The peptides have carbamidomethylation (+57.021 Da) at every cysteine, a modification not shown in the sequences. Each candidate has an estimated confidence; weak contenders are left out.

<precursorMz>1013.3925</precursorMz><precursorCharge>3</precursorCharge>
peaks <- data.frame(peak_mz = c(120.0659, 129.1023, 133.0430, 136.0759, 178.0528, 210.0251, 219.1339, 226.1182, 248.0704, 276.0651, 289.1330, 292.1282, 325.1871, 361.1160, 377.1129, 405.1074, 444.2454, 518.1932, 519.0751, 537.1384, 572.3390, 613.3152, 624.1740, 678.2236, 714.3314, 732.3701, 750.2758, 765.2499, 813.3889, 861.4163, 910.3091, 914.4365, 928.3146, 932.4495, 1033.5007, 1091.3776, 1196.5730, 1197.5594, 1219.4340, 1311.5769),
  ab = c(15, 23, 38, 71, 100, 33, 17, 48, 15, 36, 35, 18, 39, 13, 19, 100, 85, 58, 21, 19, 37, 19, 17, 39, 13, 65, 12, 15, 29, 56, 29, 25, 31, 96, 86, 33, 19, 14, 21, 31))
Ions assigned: y1 120.0659 | y2 219.1339 | y4 444.2454 | y5 572.3390 | y6 732.3701 | y7 861.4163 | y8 932.4495 | y9 1033.5007 | y10 1196.5730 | y11 1311.5769 | b2 276.0651 | b3 405.1074 | b4 518.1932 | b5 678.2236 | b6 765.2499 | b7 928.3146 | b8 1091.3776 | b9 1219.4340 | y8-H2O 914.4365 | b7-H2O 910.3091 | a1 133.0430 | a2 248.0704 | a3 377.1129 | PQ internal 226.1182 | CK internal 289.1330 | YQ internal 292.1282 | PQV internal 325.1871 | AEC internal 361.1160 | Imm-Y 136.0759
Candidate: CDELCSYYQSCCTDYTAECKPQVT
How sure: secure
Mods: only the fixed ones; Precursor mass error: +0.4 ppm; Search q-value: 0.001; Organism: Homo sapiens; Residues the ladder does not order: C1-D2, S10-T13, P21-Q22

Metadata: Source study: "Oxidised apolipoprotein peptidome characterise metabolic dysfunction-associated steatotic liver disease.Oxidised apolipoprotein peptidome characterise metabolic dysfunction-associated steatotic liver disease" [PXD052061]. The sample comes from Homo sapiens. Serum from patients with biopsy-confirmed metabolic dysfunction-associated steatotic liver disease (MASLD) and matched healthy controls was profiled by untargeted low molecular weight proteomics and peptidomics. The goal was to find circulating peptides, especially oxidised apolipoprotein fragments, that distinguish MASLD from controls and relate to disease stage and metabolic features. Sample conditions: material: serum. Undigested sample; no protease applied. The instrument in this experiment was Q Exactive.